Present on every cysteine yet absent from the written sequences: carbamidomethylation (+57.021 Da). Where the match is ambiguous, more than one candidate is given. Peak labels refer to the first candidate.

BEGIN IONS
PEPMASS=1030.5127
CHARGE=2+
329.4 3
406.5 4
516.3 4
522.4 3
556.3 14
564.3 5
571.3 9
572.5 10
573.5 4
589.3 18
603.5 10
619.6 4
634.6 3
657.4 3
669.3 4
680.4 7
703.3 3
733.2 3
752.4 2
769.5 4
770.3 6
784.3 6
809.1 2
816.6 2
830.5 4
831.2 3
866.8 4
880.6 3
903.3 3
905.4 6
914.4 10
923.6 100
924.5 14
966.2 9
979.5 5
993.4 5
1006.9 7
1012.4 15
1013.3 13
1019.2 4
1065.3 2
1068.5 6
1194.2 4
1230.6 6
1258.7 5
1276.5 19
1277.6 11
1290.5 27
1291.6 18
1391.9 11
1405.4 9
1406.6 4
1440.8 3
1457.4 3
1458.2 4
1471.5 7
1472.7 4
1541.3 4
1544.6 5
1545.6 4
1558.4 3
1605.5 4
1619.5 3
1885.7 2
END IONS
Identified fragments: y4+ = 516.3; y5+ +S = 603.5; y7+ +NI = 830.5; y8+ +Y = 993.4; y11+ +PAE = 1290.5; y12+ +D = 1405.4; y12++ = 703.3; y16++ = 923.6; b7+ = 770.3; b11+ = 1230.6; b14+ +NIS = 1544.6; b17+ +PE[Methyl]T = 1885.7; y16-H2O++ = 914.4; b7-H2O+ = 752.4; b13-NH3+ = 1440.8; y11+ isotope = 1291.6; y12+ isotope = 1406.6; b14+ isotope = 1545.6
Shortlist:
1) TLPETLDPAEYNISPE[Methyl]TR (confidence 0.80)
Precursor neutral mass: 2059.011 Da

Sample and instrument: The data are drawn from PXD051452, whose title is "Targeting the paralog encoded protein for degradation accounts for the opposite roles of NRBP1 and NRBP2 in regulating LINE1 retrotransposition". The sample derives from Homo sapiens. Sample details: strain: MCF-7; material: cells; extract: immunoprecipitate, in-gel trypsin digest. Enzyme: trypsin. MS2 resolution: low (0.5 m/z tolerance).